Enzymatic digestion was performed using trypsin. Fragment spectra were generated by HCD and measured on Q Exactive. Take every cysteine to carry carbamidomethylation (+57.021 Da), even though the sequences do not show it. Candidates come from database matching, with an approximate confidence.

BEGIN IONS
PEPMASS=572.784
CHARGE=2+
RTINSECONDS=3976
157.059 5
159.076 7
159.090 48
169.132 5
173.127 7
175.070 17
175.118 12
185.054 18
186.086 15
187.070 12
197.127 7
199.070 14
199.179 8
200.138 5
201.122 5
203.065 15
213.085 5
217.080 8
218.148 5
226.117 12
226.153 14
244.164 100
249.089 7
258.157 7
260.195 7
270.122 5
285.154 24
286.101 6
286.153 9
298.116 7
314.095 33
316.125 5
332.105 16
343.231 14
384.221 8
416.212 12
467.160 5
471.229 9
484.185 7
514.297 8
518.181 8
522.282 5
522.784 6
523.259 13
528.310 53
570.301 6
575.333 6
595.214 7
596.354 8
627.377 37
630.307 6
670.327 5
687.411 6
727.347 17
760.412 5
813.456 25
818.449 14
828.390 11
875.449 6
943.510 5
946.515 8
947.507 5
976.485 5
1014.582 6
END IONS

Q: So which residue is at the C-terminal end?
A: Residue: lysine (K).

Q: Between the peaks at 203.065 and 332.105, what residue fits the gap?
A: Observed difference: 129.040. Matching residue: glutamate (E). Residue mass: 129.043.

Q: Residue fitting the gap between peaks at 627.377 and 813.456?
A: For a gap of 186.079, the match is tryptophan (W), with residue mass 186.079.

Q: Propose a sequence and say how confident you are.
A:
1. DSEWVGQVPK: 0.99

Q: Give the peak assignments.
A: y2 (244.164); y3 (343.231); y5 (528.310); y6 (627.377); y7 (813.456); b2 (203.065); b3 (332.105); b4 (518.181); y2-18 (226.153); b2-18 (185.054); b3-18 (314.095); a2 (175.070); internal-VP-28 (169.132); internal-GQ (186.086); internal-VP (197.127); internal-SE-18 (199.070); internal-SE (217.080); internal-WV-28 (258.157); internal-VGQ (285.154); internal-WV (286.153); internal-EW-18 (298.116); internal-EW (316.125); internal-VGQV (384.221); internal-WVGQ (471.229); immonium W (159.090)

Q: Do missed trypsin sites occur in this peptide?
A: No missed sites.

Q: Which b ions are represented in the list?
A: b2, b3 and b4.